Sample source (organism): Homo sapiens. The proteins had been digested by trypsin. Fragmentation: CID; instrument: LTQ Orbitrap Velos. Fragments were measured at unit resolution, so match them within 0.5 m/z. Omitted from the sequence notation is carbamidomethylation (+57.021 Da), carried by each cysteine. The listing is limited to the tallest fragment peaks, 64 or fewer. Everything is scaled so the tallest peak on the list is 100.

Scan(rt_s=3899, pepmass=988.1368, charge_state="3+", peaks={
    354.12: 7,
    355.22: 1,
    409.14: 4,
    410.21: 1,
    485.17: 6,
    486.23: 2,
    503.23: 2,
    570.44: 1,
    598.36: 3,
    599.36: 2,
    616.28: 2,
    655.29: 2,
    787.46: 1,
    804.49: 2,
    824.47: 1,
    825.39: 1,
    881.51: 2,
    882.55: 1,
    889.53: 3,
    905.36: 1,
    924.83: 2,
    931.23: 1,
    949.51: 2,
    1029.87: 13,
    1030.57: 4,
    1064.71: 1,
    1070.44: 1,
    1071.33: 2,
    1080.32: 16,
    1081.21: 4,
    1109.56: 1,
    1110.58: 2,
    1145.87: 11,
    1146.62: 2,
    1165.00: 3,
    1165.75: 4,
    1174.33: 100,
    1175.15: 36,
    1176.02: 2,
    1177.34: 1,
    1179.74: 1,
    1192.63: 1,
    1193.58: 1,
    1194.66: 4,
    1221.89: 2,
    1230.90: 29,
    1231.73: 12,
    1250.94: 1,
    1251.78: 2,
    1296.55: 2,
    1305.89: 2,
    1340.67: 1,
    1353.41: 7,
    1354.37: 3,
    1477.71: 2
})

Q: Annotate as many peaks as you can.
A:
1029.87	y17^2
1080.32	y18^2
1145.87	y19^2
1174.33	y20^2
1230.90	y21^2
1296.55	y22^2
1353.41	y23^2
804.49	b7
1165.00	y20-H2O^2
354.12	b3-H2O
485.17	b4-H2O
598.36	b5-H2O
655.29	b6-H2O
355.22	b3-H2O M+1
486.23	b4-H2O M+1

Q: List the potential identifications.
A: EQNMIGMTPTVIAVHYLDETEQWEK, probability 99%

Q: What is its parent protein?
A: Complement C3 (C3, P01024), residues 1012 to 1036.

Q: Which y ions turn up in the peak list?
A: y17, y18, y19, y20, y21, y22 and y23.

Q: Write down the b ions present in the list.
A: b7.

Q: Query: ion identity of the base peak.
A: The signal at m/z 1174.33 corresponds to y20^2, namely the last 20 residues (GMTPTVIAVHYLDETEQWEK), charge 2+.